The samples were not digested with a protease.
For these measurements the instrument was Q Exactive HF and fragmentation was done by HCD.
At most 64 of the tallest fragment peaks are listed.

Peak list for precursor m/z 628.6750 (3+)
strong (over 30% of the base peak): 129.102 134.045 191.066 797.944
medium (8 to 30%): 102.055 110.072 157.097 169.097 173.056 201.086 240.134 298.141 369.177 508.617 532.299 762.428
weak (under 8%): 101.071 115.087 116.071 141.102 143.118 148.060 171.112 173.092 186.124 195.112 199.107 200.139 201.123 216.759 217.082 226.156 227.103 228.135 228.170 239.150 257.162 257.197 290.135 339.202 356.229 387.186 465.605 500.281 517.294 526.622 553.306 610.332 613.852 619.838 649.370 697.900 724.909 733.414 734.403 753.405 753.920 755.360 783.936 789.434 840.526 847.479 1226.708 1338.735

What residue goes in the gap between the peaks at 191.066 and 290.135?
Subtraction gives 99.069, which matches the residue mass of valine (V) (99.068).

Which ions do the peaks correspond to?
134.05 [y1 +D]; 191.07 [y2 +G]; 290.14 [y3 +V]; 257.16 [b2 +KQ]; 356.23 [b3 +V]; 840.53 [b7]; 1226.71 [b10 +KEE]; 613.85 [b10 2+]; 697.90 [b12 2+ +PA]; 762.43 [b13 2+ +E]; 797.94 [b14 2+ +A]; 847.48 [b15 2+ +V]; 173.06 [y2-H2O]; 239.15 [b2-H2O]; 240.13 [b2-NH3]; 339.20 [b3-NH3]; 753.92 [b13-NH3 2+]; 789.43 [b14-NH3 2+]; 228.14 [internal AVG]; 298.14 [internal EPA]; 369.18 [internal PAEA]; 387.19 [internal KEE]; 101.07 [Q immonium]; 102.06 [E immonium]

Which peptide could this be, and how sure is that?
  KQVKKEVKEEPAEAVGD (0.99)

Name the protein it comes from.
Troponin I (B9VJM2), residues 137 to 153.

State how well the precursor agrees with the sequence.
The theoretical m/z is 628.6739, which gives an error of +1.7 ppm.

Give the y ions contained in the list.
y1, y2 and y3.

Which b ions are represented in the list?
b2, b3, b7, b10, b12, b13, b14 and b15.